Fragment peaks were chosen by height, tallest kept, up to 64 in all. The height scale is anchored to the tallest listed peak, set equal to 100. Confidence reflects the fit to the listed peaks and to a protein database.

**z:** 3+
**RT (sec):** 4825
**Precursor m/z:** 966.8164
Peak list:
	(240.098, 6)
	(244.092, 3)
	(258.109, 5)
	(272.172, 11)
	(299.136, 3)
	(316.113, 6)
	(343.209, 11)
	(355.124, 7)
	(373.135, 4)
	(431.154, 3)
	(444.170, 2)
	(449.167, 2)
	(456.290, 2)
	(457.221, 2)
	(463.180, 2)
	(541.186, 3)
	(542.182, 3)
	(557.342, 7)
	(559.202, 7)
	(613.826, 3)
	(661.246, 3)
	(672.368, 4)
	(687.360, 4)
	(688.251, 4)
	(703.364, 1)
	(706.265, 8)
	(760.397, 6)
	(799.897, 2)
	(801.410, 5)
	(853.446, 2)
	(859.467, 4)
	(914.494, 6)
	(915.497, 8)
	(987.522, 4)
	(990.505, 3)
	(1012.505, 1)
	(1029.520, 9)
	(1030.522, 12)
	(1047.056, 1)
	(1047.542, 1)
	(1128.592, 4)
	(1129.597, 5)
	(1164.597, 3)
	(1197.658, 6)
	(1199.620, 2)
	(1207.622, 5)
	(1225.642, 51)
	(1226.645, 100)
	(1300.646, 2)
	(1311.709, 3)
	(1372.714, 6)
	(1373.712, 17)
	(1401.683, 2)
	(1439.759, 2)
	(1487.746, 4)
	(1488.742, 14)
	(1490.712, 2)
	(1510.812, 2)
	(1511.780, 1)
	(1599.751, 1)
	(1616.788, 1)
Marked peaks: y(6) = 703.364, y(7) +G = 760.397, y(8) +V = 859.467, y(9) +Q = 987.522, y(11) +PL = 1197.658, y(12) +N = 1311.709, y(13) +Q = 1439.759, y(14) +A = 1510.812, y(18)²⁺ = 990.505, y(19)²⁺ +I = 1047.056, y(22)²⁺ +SSF = 1207.622, y(23)²⁺ +W = 1300.646, b(3) +PSN = 299.136
Peptide call: PSNWSSFIFQGHAQNPLQVGAELQSR 90%
Theoretical neutral mass: 2897.4209 Da
Mass error: +2.2 ppm
Cleavages seen: 12 of 25
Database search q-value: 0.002
Source protein: Myc-associated zinc finger protein (Maz, A0A0U1RNL1)
Protein positions: 3-28
Precursor neutral mass: 2897.427 Da
Specificity: one end was not made by the enzyme
Stretches of unproven order: P1-N3, S5-F7, F9-H12, P16-L17, A21-R26

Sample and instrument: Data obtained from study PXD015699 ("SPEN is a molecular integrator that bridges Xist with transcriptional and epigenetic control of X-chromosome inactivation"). The sample was sourced from Mus musculus. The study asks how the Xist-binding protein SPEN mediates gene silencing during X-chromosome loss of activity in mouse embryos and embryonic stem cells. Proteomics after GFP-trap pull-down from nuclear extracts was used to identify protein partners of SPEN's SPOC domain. Recorded for this sample: material: nuclear extract; extract: GFP-trap immunoprecipitate. Proteins were proteolysed with trypsin. Peptides were fragmented with HCD and the spectra were recorded on Q Exactive HF-X.